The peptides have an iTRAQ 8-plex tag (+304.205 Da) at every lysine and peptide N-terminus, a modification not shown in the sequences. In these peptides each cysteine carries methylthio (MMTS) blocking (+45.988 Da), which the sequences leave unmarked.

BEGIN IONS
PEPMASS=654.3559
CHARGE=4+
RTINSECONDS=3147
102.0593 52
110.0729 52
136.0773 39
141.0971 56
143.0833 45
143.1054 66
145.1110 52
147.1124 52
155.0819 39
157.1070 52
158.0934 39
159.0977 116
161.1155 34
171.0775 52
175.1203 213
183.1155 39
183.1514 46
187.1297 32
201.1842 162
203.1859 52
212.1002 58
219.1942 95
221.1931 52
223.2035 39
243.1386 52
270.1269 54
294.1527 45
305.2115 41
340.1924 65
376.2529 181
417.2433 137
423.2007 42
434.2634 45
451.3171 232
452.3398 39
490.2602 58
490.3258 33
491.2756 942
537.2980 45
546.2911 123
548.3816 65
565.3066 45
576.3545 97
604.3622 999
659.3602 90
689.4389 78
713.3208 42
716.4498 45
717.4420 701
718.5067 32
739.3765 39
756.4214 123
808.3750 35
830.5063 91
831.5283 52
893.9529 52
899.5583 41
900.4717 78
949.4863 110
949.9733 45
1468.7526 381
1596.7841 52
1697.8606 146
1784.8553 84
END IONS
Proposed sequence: ADLLLSTQPGREEGSPLELER
Estimated probability: 99%
Modified residues: only the fixed ones
Molecular formula: C105[13C]7H188N31[15N]O39
Calculated monoisotopic mass: 2613.3917 Da
Precursor mass error: +1.1 ppm
Explained intensity: 66%
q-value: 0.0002
Source protein: Amino acid transporter heavy chain SLC3A2 (SLC3A2, P08195)
Protein positions: 593-613
Precursor neutral mass: 2613.394 Da
Residues the ladder does not order: P9-E13, G14-S15, L19-E20
Annotation: 604.3622 is b3; 491.2756 is b2; 717.4420 is b4; 1468.7526 is y13; 175.1203 is y1; 376.2529 is b1; 1697.8606 is y15; 417.2433 is y3; 756.4214 is y6; 546.2911 is y4; 949.4863 is y17²⁺; 576.3545 is a3; 659.3602 is y5; 1784.8553 is y16; 900.4717 is y8; 490.2602 is y13³⁺; 157.1070 is y1-H2O; 1596.7841 is y14; 899.5583 is b6-H2O; 305.2115 is whole tag; 158.0934 is y1-NH3; 155.0819 is PG internal

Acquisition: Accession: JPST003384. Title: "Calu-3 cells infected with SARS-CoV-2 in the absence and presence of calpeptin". Taxon: Homo sapiens. Sample conditions: strain: Calu-3; material: cells. Proteins were cut into peptides with trypsin. Mass spectrometer: TripleTOF 5600.